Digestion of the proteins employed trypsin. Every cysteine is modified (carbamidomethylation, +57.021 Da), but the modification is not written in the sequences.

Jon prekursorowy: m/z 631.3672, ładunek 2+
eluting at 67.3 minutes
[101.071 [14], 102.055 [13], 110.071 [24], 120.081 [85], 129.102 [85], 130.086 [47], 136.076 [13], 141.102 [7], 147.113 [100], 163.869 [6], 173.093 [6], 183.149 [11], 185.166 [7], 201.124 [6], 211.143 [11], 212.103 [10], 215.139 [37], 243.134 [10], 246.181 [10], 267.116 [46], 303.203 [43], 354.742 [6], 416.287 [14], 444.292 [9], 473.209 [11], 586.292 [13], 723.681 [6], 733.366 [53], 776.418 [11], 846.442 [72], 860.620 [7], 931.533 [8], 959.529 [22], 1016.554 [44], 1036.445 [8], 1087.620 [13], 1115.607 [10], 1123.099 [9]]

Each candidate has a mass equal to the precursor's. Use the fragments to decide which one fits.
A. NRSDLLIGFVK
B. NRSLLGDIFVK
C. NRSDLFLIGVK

Answer: C

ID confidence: almost certain, 99%
Marked peaks:
147.113: y1
246.181: y2
303.203: y3
416.287: y4
473.209: b4
586.292: b5
733.366: b6
846.442: b7
959.529: b8
1016.554: b9
1115.607: b10
129.102: y1-H2O
130.086: y1-NH3
931.533: a8
1087.620: a10
120.081: imm. F